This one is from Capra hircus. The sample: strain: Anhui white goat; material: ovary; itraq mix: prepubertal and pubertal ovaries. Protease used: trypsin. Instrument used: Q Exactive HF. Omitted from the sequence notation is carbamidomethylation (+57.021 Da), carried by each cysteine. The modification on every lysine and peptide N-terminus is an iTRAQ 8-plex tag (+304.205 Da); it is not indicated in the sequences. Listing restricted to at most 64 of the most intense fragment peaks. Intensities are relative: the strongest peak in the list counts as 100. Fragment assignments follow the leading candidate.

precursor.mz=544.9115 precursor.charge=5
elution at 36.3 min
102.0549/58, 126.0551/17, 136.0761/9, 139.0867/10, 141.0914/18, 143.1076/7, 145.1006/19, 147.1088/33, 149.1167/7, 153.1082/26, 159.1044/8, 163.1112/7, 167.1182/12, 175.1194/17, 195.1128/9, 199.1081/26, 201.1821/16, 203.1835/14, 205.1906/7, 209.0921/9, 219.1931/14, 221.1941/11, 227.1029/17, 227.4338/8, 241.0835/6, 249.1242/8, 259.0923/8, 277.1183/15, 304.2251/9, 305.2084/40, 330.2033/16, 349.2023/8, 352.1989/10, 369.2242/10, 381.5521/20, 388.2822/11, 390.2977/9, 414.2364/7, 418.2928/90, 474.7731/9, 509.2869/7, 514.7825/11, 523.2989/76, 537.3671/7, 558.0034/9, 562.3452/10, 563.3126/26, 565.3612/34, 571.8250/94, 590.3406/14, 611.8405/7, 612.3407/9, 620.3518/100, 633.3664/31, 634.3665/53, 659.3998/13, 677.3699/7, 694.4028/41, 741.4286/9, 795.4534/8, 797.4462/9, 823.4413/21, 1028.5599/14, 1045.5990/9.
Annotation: {"175.1194": "y1 +R", "369.2242": "y3 +PP", "634.3665": "y6 +PPA", "474.7731": "y9++ +TGR", "1045.5990": "y10 +P", "523.2989": "y10++", "349.2023": "y10+++", "571.8250": "y11++ +P", "381.5521": "y11+++", "620.3518": "y12++ +P", "558.0034": "y13+++ +K", "633.3664": "y15+++ +PE", "418.2928": "b1 +L", "565.3612": "b2 +F", "694.4028": "b3 +E", "823.4413": "b4 +E", "741.4286": "b7++ +PEK", "352.1989": "y3-NH3", "1028.5599": "y10-NH3", "514.7825": "y10-NH3++", "563.3126": "y11-NH3++", "611.8405": "y12-NH3++", "390.2977": "a1", "537.3671": "a2", "795.4534": "a4", "167.1182": "internal PP-CO", "195.1128": "internal PP", "199.1081": "internal PT", "209.0921": "internal EP-H2O", "227.1029": "internal EP", "241.0835": "internal EE-H2O", "249.1242": "internal FE-CO", "259.0923": "internal EE", "277.1183": "internal FE", "509.2869": "internal PPTGR", "659.3998": "internal PEK", "102.0549": "imm(E)", "612.3407": "y12-NH3++ iso1"}
Best candidate: LFEEPEKPPPTGRPPAPPR
Confidence: very strong
PTMs: only the fixed ones
Intensity explained: 72%
Observed mass: 2719.521 Da
Stretches of unproven order: P5-E6, T11-R13, P14-A16